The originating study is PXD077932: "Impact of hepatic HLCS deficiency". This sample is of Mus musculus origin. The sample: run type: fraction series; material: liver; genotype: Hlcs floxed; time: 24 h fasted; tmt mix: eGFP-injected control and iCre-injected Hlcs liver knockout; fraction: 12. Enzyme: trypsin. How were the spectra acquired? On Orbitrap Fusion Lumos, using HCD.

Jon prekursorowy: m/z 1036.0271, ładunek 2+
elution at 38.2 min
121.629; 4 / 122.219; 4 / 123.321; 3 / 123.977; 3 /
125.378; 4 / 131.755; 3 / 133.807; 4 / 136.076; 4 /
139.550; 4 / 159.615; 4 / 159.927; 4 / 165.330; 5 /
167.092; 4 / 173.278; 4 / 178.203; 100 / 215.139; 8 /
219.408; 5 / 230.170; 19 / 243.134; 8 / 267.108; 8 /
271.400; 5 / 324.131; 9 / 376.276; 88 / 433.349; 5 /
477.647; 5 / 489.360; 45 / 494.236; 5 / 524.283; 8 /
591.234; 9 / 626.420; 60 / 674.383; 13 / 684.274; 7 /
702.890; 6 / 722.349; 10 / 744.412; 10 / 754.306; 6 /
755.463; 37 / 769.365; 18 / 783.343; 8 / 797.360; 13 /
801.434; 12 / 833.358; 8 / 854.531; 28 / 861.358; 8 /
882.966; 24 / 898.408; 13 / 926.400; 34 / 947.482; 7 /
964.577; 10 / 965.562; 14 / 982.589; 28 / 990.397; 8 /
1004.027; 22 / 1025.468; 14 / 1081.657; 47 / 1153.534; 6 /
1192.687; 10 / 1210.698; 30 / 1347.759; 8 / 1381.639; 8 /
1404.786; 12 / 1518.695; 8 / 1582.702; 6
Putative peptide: LEYGGM[+15.9949]GHEVQVEHIK[+229.1629]
Match confidence: 99%
Mods: oxidation on M6 and a TMT 6/10/11-plex tag on K16 | Elemental formula: C88[13C]4H144N23[15N]O28S | Monoisotopic mass: 2070.0407 Da | Error: -0.5 ppm | Share of listed intensity explained: 69% | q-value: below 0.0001 | Residues whose order the peaks leave open: L1-E2, Y3-M6
Peak labels:
376.276: y_1
626.420: y_3
1081.657: y_7
489.360: y_2
755.463: y_4
926.400: b_9-CH4SO
1210.698: y_8
854.531: y_5
982.589: y_6
1004.027: prec-CH4SO(2+)
230.170: tag ion
965.562: y_6-NH3
1025.468: b_10-CH4SO
797.360: b_8-CH4SO
674.383: y_9(2+)
1404.786: y_10
964.577: y_6-H2O
1192.687: y_8-H2O
324.131: int GHE
243.134: b_2
267.108: int HE
1381.639: b_13-CH4SO
990.397: b_9
783.343: b_14-NH3(2+)
1347.759: y_9
215.139: a_2
1518.695: b_14-CH4SO
833.358: a_8
861.358: b_8
1153.534: b_11-CH4SO
1582.702: b_14
702.890: y_10(2+)
494.236: int HEVQ
136.076: Imm-Y